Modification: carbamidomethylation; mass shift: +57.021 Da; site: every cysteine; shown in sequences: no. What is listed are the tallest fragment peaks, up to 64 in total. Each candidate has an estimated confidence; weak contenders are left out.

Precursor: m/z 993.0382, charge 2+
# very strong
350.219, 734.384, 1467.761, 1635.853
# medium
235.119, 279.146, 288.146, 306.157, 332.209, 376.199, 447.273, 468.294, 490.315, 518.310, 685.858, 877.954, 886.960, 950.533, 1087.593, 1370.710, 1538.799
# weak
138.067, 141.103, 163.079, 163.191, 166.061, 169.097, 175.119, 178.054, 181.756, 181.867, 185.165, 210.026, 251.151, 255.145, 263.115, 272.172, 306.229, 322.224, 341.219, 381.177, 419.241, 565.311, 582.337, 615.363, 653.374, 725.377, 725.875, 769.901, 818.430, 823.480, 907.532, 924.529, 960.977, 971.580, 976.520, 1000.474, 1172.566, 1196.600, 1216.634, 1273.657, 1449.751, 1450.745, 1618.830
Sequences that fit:
* VIHPAPPGEYTGLANPVPR, near certain
Elemental formula: C91H141N25O25 | Error: +4.4 ppm | Explained intensity: 87% | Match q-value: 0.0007 | Protein match: Cytochrome c domain-containing protein (NITINOP_1596, A0A0S4KVY1) | Species: Candidatus Nitrospira | Precursor neutral mass: 1984.062 Da
What each peak is:
* 141.103 = int PA-CO
* 169.097 = int PA
* 175.119 = y1
* 185.165 = a2
* 235.119 = int HP
* 251.151 = int IH
* 255.145 = y2-NH3
* 272.172 = y2
* 306.157 = int HPA
* 322.224 = a3
* 332.209 = b3-H2O
* 350.219 = b3
* 381.177 = int PPGE
* 419.241 = int IHPA
* 447.273 = b4
* 468.294 = y4
* 490.315 = a5
* 518.310 = b5
* 565.311 = y5-NH3
* 582.337 = y5
* 615.363 = b6
* 653.374 = y6
* 685.858 = y13++
* 725.377 = y14-H2O++
* 725.875 = y14-NH3++
* 734.384 = y14++
* 769.901 = y15++
* 818.430 = y16++
* 823.480 = y8
* 877.954 = y17-H2O++
* 886.960 = y17++
* 924.529 = y9
* 1087.593 = y10
* 1216.634 = y11
* 1273.657 = y12
* 1370.710 = y13
* 1449.751 = y14-H2O
* 1450.745 = y14-NH3
* 1467.761 = y14
* 1538.799 = y15
* 1618.830 = y16-NH3
* 1635.853 = y16

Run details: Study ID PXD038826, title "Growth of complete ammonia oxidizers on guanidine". The biological source of the sample is Candidatus Nitrospira inopinata. Cleavage enzyme: trypsin. Data were collected with HCD fragmentation on Q Exactive HF.